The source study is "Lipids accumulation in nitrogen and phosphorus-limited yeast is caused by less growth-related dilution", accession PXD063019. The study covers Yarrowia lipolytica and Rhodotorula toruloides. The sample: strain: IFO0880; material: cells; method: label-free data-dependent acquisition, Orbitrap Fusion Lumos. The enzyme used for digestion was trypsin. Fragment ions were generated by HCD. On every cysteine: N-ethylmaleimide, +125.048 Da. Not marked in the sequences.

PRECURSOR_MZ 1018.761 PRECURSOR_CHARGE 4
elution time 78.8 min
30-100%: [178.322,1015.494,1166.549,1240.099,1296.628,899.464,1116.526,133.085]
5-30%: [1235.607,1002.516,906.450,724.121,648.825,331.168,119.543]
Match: RITEAAQEPVNSAILFTNSPEANVNAVLADRDLEEM[+15.9949]K 60%
Measured neutral mass: 4071.015 Da
Peak assignments: 1015.494 -> y18++; 1166.549 -> y21++; 1240.099 -> y22++; 1296.628 -> b12; 899.464 -> b8; 1235.607 -> y10; 648.825 -> b12++